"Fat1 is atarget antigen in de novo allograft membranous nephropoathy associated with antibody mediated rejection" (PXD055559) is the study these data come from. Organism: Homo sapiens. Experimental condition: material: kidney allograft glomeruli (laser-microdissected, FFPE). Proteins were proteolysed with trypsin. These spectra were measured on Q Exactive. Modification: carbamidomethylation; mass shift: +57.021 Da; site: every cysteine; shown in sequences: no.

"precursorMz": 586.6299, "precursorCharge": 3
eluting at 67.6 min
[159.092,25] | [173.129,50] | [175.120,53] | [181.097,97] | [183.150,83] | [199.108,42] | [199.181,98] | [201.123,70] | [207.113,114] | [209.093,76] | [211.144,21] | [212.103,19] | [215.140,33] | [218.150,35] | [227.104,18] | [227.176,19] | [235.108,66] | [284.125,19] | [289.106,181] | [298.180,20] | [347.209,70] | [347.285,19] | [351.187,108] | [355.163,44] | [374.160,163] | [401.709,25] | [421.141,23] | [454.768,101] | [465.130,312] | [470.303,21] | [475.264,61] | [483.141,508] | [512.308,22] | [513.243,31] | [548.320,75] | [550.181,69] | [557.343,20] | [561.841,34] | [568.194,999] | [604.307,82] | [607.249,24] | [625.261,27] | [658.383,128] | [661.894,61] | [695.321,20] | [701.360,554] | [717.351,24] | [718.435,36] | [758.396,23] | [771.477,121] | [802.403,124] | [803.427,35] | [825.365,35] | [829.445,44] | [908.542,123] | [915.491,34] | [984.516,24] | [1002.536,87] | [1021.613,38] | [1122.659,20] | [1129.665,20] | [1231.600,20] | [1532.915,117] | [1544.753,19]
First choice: no confident match
Neutral mass: 1756.868 Da